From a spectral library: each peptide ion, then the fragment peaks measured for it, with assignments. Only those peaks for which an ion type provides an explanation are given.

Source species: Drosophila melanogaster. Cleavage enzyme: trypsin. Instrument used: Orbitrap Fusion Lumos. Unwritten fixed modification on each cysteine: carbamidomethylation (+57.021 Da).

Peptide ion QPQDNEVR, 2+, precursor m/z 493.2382
(101.070 10) "a1"
(175.118 50) "y1"
(208.108 45) "b2-H2O"
(209.094 26) "b2-NH3"
(274.190 34) "y2"
(337.152 36) "b3-NH3"
(517.266 48) "y4"
(632.302 71) "y5"
(743.326 35) "y6-NH3"
(760.366 100) "y6"
Match confidence: very strong, 99%

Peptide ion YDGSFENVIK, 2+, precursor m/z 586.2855
(129.101 10) "y1-H2O"
(130.084 6) "y1-NH3"
(136.075 54) "Imm-Y"
(147.111 7) "y1"
(251.102 29) "a2"
(279.096 19) "b2"
(602.350 15) "y5"
(749.407 28) "y6"
(893.468 100) "y8"
(1008.491 52) "y9"
Match confidence: very strong, 99%